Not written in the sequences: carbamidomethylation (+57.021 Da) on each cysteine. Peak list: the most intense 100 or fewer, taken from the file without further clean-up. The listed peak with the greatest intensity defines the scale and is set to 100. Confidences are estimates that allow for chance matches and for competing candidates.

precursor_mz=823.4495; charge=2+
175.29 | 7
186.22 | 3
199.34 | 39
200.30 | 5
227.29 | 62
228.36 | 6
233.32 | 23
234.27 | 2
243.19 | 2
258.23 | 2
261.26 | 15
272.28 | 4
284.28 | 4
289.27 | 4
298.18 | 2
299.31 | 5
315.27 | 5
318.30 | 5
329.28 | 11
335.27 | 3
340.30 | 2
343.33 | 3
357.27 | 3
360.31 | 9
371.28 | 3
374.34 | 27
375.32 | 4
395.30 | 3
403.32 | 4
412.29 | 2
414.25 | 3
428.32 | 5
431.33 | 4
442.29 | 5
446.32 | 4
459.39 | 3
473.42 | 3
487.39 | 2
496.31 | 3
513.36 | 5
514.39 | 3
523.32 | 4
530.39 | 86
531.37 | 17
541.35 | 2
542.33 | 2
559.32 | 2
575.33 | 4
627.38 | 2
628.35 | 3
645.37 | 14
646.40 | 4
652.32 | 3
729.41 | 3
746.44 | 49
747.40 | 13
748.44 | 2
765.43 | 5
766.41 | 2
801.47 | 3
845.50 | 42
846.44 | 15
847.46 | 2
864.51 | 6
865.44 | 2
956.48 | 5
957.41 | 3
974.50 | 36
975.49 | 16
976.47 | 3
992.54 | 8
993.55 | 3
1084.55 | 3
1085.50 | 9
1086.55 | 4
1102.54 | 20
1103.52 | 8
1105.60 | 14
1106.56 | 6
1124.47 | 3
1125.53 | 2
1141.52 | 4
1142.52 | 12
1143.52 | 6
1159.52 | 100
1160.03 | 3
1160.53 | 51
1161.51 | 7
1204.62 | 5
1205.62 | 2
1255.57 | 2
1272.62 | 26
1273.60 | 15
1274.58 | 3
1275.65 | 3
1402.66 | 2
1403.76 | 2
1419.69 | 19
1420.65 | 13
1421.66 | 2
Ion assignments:
* 175.29 = y1
* 199.34 = a2
* 227.29 = b2
* 289.27 = y2
* 360.31 = y3
* 374.34 = b3
* 375.32 = b3 13C
* 459.39 = a4
* 473.42 = y4
* 487.39 = b4
* 513.36 = y5-NH3
* 530.39 = y5
* 531.37 = y5 13C
* 627.38 = y6-H2O
* 645.37 = y6
* 646.40 = y6 13C
* 729.41 = y7-NH3
* 746.44 = y7
* 747.40 = y7 13C
* 801.47 = b7
* 845.50 = y8
* 846.44 = y8 13C
* 956.48 = y9-H2O
* 974.50 = y9
* 975.49 = y9 13C
* 1084.55 = y10-H2O
* 1085.50 = y10-NH3
* 1086.55 = y10-NH3 13C
* 1102.54 = y10
* 1103.52 = y10 13C
* 1141.52 = y11-H2O
* 1142.52 = y11-NH3
* 1143.52 = y11-NH3 13C
* 1159.52 = y11
* 1255.57 = y12-NH3
* 1272.62 = y12
* 1273.60 = y12 13C
* 1402.66 = y13-NH3
* 1403.76 = y13-NH3 13C
* 1419.69 = y13
* 1420.65 = y13 13C
First choice: IIFLGQEVTDGLANR
Estimated confidence: confident
Other possibilities: none found
Modifications: none; Theoretical neutral mass: 1644.8835 Da; Matched intensity: 70%; Species: Trichodesmium erythraeum; Neutral mass: 1644.884 Da; Residues whose order the peaks leave open: none

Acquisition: The sample comes from Trichodesmium erythraeum IMS101. Sample conditions: strain: IMS101. Digested with trypsin. Source instrument: Orbitrap Fusion. Expect fragment mass errors of up to 0.5 m/z.